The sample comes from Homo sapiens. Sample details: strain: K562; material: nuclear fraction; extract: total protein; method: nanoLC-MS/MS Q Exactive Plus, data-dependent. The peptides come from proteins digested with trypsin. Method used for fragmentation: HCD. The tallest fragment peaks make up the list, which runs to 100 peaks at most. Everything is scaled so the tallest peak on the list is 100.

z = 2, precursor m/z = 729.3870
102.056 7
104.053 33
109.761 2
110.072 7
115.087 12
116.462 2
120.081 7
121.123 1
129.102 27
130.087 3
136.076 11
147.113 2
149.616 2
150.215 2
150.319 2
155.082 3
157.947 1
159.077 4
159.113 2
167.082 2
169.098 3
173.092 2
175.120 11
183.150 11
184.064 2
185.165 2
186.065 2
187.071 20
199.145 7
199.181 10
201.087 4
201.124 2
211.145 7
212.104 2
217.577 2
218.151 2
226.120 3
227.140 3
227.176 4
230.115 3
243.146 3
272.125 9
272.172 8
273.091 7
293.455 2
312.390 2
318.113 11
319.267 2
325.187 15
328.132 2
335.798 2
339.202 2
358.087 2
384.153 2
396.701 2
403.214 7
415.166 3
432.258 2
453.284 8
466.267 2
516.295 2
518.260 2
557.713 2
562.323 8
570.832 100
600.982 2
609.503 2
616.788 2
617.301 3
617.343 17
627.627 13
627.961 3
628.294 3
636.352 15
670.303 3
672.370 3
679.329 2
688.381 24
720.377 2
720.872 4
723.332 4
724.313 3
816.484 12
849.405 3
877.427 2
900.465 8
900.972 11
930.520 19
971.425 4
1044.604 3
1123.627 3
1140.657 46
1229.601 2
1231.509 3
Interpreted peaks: 175.120 is y1+, 272.172 is y2+, 403.214 is y3+, 516.295 is y4+, 617.343 is y5+, 688.381 is y6+, 816.484 is y7+, 930.520 is y8+, 1140.657 is y10+, 570.832 is y10++, 636.352 is y11++, 187.071 is b2+, 318.113 is b3+, 415.166 is b4+, 1123.627 is y10-NH3+, 562.323 is y10-NH3++, 159.077 is a2+, 720.377 is precursor-H2O++, 720.872 is precursor-NH3++, 155.082 is int AT-H2O, 173.092 is int AT, 183.150 is int PI-CO, 211.145 is int PI, 243.146 is int NK, 325.187 is int PIN, 453.284 is int PINK, 104.053 is Imm-M
Assignment: DAMPINKATIMPR
Estimated confidence: very high, 99%
Formula: C62H108N18O18S2
Monoisotopic mass: 1456.7530 Da
Mass error: +4.4 ppm
Bonds covered: 11 of 12
Protein: ATP-dependent zinc metalloprotease YME1L1 (YME1L1, Q96TA2)
Order not shown by the fragments: D1-A2